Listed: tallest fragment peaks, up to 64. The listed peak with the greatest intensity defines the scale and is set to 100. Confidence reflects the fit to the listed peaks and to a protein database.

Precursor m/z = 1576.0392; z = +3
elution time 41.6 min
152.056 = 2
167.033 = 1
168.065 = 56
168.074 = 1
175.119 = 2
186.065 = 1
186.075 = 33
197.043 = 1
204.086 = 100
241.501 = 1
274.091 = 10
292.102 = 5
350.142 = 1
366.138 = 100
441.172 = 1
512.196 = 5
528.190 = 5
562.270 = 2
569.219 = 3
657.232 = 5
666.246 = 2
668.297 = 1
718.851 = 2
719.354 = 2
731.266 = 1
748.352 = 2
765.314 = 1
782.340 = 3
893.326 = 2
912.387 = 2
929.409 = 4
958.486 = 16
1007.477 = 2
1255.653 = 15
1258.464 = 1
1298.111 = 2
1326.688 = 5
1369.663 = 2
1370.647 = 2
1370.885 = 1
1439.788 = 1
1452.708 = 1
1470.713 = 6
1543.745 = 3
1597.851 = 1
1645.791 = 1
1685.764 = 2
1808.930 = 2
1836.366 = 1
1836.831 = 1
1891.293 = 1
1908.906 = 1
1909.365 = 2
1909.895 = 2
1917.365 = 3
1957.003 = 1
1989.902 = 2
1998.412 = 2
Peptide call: no confident match
Measured neutral mass: 4725.096 Da

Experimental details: Digested with trypsin. Precursors were fragmented using HCD.